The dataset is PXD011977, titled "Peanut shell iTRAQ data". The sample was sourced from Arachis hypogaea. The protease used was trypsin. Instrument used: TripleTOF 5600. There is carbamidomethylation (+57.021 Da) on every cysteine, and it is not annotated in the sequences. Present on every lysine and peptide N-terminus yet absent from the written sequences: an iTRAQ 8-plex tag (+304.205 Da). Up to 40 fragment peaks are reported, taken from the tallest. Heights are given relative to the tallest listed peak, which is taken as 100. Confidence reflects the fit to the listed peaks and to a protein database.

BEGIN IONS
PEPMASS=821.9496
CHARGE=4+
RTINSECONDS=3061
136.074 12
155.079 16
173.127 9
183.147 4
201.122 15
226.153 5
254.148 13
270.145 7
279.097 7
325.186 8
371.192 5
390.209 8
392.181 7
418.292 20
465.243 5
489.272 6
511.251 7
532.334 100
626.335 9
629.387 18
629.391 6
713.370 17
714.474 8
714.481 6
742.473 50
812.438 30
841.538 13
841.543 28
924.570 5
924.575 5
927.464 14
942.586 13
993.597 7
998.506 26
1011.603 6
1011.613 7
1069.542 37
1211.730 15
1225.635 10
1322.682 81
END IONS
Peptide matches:
1) LNPLVTSLSLYDIAGTPGVAADVSHVNTR, probability 99%
Modifications: only the fixed ones; Formula: C138[13C]7H238N39[15N]O46; Calculated mass: 3283.7719 Da; Explained intensity: 87%; Organism: Arachis hypogaea; Observed mass: 3283.769 Da; Order not fixed by the main ion series: S7-T16, G18-V19, N27-R29
Peak assignments: immonium Y = 136.074; internal PG = 155.079; internal VT-CO = 173.127; internal VT = 201.122; internal PGV = 254.148; internal YD = 279.097; internal NPL = 325.186; y3 = 390.209; internal LYD = 392.181; b1 = 418.292; y4 = 489.272; internal PGVAAD = 511.251; b2 = 532.334; y5 = 626.335; b3 = 629.391; y6 = 713.370; a4 = 714.481; b4 = 742.473; y7 = 812.438; b5 = 841.543; b6-H2O = 924.575; y8 = 927.464; b6 = 942.586; y9 = 998.506; b7-H2O = 1011.613; y10 = 1069.542; b9-H2O = 1211.730; y12 = 1225.635; y13 = 1322.682